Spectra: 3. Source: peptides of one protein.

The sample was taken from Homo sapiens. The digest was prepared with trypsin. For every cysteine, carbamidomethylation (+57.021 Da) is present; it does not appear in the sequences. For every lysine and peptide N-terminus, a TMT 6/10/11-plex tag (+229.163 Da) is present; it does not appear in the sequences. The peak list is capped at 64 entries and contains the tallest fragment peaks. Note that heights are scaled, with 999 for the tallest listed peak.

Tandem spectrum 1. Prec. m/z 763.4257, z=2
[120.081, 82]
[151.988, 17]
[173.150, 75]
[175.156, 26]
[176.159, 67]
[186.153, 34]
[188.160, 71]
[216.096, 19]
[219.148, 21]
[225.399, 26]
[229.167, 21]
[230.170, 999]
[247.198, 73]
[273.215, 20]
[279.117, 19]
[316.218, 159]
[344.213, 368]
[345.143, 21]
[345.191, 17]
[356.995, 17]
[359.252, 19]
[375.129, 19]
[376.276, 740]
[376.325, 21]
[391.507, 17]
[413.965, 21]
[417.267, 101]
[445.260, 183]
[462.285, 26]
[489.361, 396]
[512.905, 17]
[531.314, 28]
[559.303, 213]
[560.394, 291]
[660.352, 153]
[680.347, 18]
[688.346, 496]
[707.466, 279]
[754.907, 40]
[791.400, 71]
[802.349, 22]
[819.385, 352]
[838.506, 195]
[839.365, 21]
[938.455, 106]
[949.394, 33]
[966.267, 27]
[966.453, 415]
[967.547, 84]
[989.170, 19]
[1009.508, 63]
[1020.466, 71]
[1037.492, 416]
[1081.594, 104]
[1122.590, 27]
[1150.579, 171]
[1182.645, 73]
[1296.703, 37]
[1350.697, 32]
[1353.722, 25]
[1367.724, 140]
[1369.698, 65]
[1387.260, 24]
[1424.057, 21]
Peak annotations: 376.28 y1, 489.36 y2, 560.39 y3, 707.47 y4, 838.51 y5, 967.55 y6, 1081.59 y7, 1182.65 y8, 344.21 b1, 445.26 b2, 559.30 b3, 688.35 b4, 819.39 b5, 966.45 b6, 1037.49 b7, 1150.58 b8, 359.25 y1-NH3, 1020.47 b7-NH3, 316.22 a1, 417.27 a2, 531.31 a3, 660.35 a4, 938.46 a6, 754.91 p-NH3^2, 216.10 internal TN, 279.12 internal MF, 345.14 internal TNE, 120.08 imm. F, 230.17 intact tag
Leading candidate: NTNEMFAIK
Confidence: firm, 99%

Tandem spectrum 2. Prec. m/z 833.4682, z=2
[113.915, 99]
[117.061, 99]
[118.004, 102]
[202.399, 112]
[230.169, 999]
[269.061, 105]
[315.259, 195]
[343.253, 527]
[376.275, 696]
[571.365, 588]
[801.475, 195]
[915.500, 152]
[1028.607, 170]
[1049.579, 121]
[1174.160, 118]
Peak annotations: 376.28 y1, 343.25 b1, 571.37 b3, 1028.61 b7, 315.26 a1, 230.17 intact tag
Leading candidate: LIDWSALM[Oxidation]DK
Confidence: firm, 99%

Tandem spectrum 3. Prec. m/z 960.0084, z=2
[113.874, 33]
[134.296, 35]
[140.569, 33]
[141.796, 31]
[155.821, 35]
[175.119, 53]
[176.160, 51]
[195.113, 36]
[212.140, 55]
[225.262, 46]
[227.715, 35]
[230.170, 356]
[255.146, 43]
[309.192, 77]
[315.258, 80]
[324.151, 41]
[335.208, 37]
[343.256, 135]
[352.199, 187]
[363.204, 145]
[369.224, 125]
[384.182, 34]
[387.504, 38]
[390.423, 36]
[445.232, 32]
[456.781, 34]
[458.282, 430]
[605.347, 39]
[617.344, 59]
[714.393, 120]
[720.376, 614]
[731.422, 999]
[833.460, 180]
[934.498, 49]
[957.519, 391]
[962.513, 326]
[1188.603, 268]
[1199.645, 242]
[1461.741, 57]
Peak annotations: 175.12 y1, 369.22 y3, 731.42 y7, 957.52 y9, 1199.65 y11, 1461.74 y13, 343.26 b1, 458.28 b2, 605.35 b3, 720.38 b4, 833.46 b5, 962.51 b6, 1188.60 b8, 255.15 y2-NH3, 352.20 y3-NH3, 617.34 y6-NH3, 714.39 y7-NH3, 315.26 a1, 195.11 internal PP, 363.20 internal PPPA, 230.17 intact tag
Leading candidate: LDFDLEPEPPPAPPR
Confidence: firm, 99%

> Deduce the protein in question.
Serine/threonine-protein kinase N2 (PKN2, Q16513).

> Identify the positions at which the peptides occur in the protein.
LDFDLEPEPPPAPPR (566-580), NTNEMFAIK (678-686), LIDWSALMDK (918-927).

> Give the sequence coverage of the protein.
3% coverage, from 34 of 984 residues.